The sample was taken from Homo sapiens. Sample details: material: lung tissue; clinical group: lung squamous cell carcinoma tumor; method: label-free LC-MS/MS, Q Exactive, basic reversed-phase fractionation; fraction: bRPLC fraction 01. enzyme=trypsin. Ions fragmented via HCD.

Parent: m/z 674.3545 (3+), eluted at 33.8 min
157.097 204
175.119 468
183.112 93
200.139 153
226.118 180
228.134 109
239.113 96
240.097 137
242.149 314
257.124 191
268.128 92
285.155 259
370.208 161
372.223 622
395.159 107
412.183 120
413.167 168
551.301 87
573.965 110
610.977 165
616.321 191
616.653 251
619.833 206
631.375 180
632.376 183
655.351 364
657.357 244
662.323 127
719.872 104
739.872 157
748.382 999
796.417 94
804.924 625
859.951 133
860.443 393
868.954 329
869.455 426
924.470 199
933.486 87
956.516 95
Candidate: [Carbamyl]-LQQLGEAHQAETEVLRR [very high]
PTMs: carbamylation on the N-terminus | Calculated monoisotopic mass: 2020.0450 Da | Error: -1.6 ppm | Share of listed intensity explained: 64% | Bonds covered: 9 of 16 | Protein match: Nuclear mitotic apparatus protein 1 (NUMA1, Q14980) | Residues: 771-787 | Species: Homo sapiens
Peak assignments:
ion	m/z
y1	175.119
y9^2+	551.301
y10^2+	619.833
y11^2+	655.351
y12^2+	719.872
y13^2+	748.382
y14^2+	804.924
y15^2+	868.954
b1	157.097
b2	285.155
y8-17	956.516
y13-17^2+	739.872
y14-17^2+	796.417
y15-18^2+	859.951
y15-17^2+	860.443
y16-17^2+	924.470
b2-17	268.128
QL internal	242.149
QQ internal	257.124
QQL internal	370.208
y15^2+ M+1	869.455